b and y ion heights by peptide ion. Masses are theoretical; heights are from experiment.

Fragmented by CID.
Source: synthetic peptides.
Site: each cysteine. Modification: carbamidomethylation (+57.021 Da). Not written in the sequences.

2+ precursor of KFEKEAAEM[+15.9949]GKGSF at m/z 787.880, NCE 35
1) 276.171[5] [b2]
2) 405.213[14] [b3]
3) 438.235[4] [y4]
4) 495.256[16] [y5]
5) 533.308[26] [b4]
6) 540.755[4] [b9++]
7) 569.266[8] [b10++]
8) 585.777[12] [y11++]
9) 633.313[95] [b11++]
10) 642.292[36] [y6]
11) 650.298[7] [y12++]
12) 662.351[38] [b5]
13) 705.340[100] [b13++]
14) 723.832[85] [y13++]
15) 733.388[21] [b6]
16) 771.334[26] [y7]
17) 804.425[18] [b7]
18) 842.371[22] [y8]
19) 913.408[38] [y9]
20) 933.468[45] [b8]
21) 1042.451[22] [y10]
22) 1080.503[19] [b9]
23) 1137.525[15] [b10]
24) 1170.546[19] [y11]
25) 1265.620[2] [b11]
26) 1299.589[13] [y12]
27) 1446.657[6] [y13]

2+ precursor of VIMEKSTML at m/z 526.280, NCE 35
1) 213.160[25] [b2]
2) 263.142[2] [y2]
3) 344.200[4] [b3]
4) 395.212[2] [b7++]
5) 420.204[12] [y7++]
6) 451.222[3] [y4]
7) 460.733[12] [b8++]
8) 473.243[5] [b4]
9) 476.746[3] [y8++]
10) 579.317[6] [y5]
11) 601.338[2] [b5]
12) 688.370[1] [b6]
13) 708.360[15] [y6]
14) 789.417[5] [b7]
15) 839.400[100] [y7]
16) 920.458[17] [b8]
17) 952.484[1] [y8]

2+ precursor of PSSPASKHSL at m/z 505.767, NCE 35
1) 185.092[10] [b2]
2) 219.134[17] [y2]
3) 272.124[21] [b3]
4) 356.193[24] [y3]
5) 370.208[17] [y7++]
6) 396.704[7] [b8++]
7) 413.725[59] [y8++]
8) 440.214[100] [b5]
9) 457.241[28] [y9++]
10) 484.288[17] [y4]
11) 571.320[14] [y5]
12) 642.357[3] [y6]
13) 655.341[24] [b7]
14) 739.410[100] [y7]
15) 792.400[3] [b8]
16) 826.442[28] [y8]
17) 879.432[3] [b9]
18) 913.474[17] [y9]

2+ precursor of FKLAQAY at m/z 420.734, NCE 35
1) 182.081[69] [y1]
2) 253.118[40] [y2]
3) 276.171[59] [b2]
4) 294.679[1] [b5++]
5) 330.197[11] [b6++]
6) 347.200[1] [y6++]
7) 381.177[23] [y3]
8) 389.255[13] [b3]
9) 452.214[6] [y4]
10) 460.292[28] [b4]
11) 565.298[68] [y5]
12) 588.350[40] [b5]
13) 659.388[100] [b6]
14) 693.393[7] [y6]

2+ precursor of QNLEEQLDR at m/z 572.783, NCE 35
1) 175.119[10] [y1]
2) 243.109[17] [b2]
3) 290.146[35] [y2]
4) 330.669[1] [y5++]
5) 356.193[7] [b3]
6) 403.230[48] [y3]
7) 451.733[30] [y7++]
8) 485.235[8] [b4]
9) 508.754[5] [y8++]
10) 531.289[62] [y4]
11) 614.278[5] [b5]
12) 660.331[100] [y5]
13) 742.337[3] [b6]
14) 789.374[65] [y6]
15) 855.421[2] [b7]
16) 902.458[35] [y7]
17) 970.448[8] [b8]
18) 1016.501[2] [y8]

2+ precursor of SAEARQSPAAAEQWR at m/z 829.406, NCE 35
1) 288.119[1] [b3]
2) 359.156[1] [b4]
3) 361.198[2] [y2]
4) 489.257[13] [y3]
5) 515.257[6] [b5]
6) 585.281[1] [b12++]
7) 618.299[3] [y4]
8) 643.316[4] [b6]
9) 650.331[2] [y11++]
10) 685.850[100] [y12++]
11) 689.337[6] [y5]
12) 730.348[5] [b7]
13) 742.350[2] [b14++]
14) 750.371[2] [y13++]
15) 760.374[4] [y6]
16) 785.890[2] [y14++]
17) 898.438[4] [b9]
18) 928.464[23] [y8]
19) 969.475[6] [b10]
20) 1015.496[16] [y9]
21) 1040.512[6] [b11]
22) 1143.554[12] [y10]
23) 1169.555[19] [b12]
24) 1297.613[6] [b13]
25) 1483.692[6] [b14]

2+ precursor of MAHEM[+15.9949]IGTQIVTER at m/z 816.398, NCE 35
1) 304.162[2] [y2]
2) 340.144[10] [b3]
3) 393.667[1] [b7++]
4) 405.209[21] [y3]
5) 423.738[6] [y7++]
6) 444.191[4] [b8++]
7) 452.248[2] [y8++]
8) 469.186[21] [b4]
9) 504.278[17] [y4]
10) 508.220[2] [b9++]
11) 564.762[2] [b10++]
12) 582.308[6] [y10++]
13) 614.297[4] [b11++]
14) 616.222[15] [b5]
15) 617.362[14] [y5]
16) 646.829[5] [y11++]
17) 664.820[1] [b12++]
18) 715.359[100] [y12++]
19) 729.306[35] [b6]
20) 745.420[14] [y6]
21) 750.877[13] [y13++]
22) 786.327[23] [b7]
23) 846.468[14] [y7]
24) 887.375[8] [b8]
25) 903.489[73] [y8]
26) 1015.434[8] [b9]
27) 1016.573[35] [y9]
28) 1128.518[14] [b10]
29) 1163.609[38] [y10]
30) 1227.586[19] [b11]
31) 1292.651[25] [y11]
32) 1328.634[4] [b12]
33) 1429.710[2] [y12]
34) 1457.676[8] [b13]

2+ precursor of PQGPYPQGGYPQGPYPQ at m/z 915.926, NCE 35
1) 504.245[3] [y4]
2) 543.256[16] [b5]
3) 561.267[14] [y5]
4) 768.367[13] [b7]
5) 786.378[94] [y7]
6) 825.389[3] [b8]
7) 882.410[5] [b9]
8) 949.441[4] [y8]
9) 1006.463[3] [y9]
10) 1045.474[100] [b10]
11) 1063.484[11] [y10]
12) 1142.526[1] [b11]
13) 1270.585[28] [b12]
14) 1288.596[24] [y12]
15) 1327.607[7] [b13]
16) 1587.723[33] [b15]

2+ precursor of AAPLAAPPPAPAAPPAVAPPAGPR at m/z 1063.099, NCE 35
1) 495.293[3] [b6]
2) 594.336[2] [y6]
3) 767.430[3] [y17++]
4) 815.957[100] [y18++]
5) 851.475[2] [y19++]
6) 857.488[2] [b10]
7) 992.062[6] [y22++]
8) 1029.584[6] [y11]
9) 1096.615[2] [b13]
10) 1268.711[5] [y14]
11) 1436.801[1] [y16]
12) 1531.863[1] [b18]
13) 1533.854[3] [y17]
14) 1630.906[7] [y18]

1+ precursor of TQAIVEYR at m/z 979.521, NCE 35
1) 301.151[14] [b3]
2) 338.182[100] [y2]
3) 414.235[12] [b4]
4) 467.225[4] [y3]
5) 513.303[10] [b5]
6) 566.293[13] [y4]
7) 642.346[7] [b6]
8) 679.377[8] [y5]
9) 750.414[29] [y6]
10) 805.409[6] [b7]
11) 878.473[14] [y7]